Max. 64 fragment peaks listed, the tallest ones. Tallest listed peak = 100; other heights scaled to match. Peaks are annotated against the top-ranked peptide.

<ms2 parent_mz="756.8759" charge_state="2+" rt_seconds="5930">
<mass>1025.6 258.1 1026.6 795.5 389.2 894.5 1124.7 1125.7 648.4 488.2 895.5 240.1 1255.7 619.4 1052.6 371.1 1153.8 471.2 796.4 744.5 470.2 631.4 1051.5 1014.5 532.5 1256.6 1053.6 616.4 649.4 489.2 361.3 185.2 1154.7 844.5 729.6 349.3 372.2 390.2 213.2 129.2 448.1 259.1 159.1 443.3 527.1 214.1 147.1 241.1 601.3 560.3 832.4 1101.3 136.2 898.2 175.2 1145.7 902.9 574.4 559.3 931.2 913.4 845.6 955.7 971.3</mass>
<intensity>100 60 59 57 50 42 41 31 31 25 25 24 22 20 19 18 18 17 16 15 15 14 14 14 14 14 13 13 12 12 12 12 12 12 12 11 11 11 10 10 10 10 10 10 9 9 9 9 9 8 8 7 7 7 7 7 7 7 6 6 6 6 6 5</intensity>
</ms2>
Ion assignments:
mz,ion
147.1,y1 +K
349.3,y3 +TT
648.4,y6 +GEI
795.5,y7 +F
894.5,y8 +V
1025.6,y9 +M
1124.7,y10 +V
1255.7,y11 +M
258.1,b2 +(+42.01)-TN
389.2,b3 +M
488.2,b4 +V
619.4,b5 +M
1051.5,b9
129.2,y1-H2O
574.4,y5-NH3
631.4,y6-NH3
240.1,b2-H2O
371.1,b3-H2O
470.2,b4-H2O
471.2,b4-NH3
601.3,b5-H2O
361.3,a3
390.2,b3 13C
649.4,y6 13C
796.4,y7 13C
895.5,y8 13C
1026.6,y9 13C
1125.7,y10 13C
1256.6,y11 13C
Plausible peptides:
  (+42.01)-TNMVMVFGEITTK: 55%
Precursor neutral mass: 1511.737 Da

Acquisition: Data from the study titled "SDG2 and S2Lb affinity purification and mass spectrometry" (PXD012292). The biological source of the sample is Arabidopsis thaliana. The sample: material: seedlings; time: 10 days old. Enzymatic digestion was performed using trypsin. Mass spectrometer used: Orbitrap Fusion. Fragment tolerance: 0.5 m/z.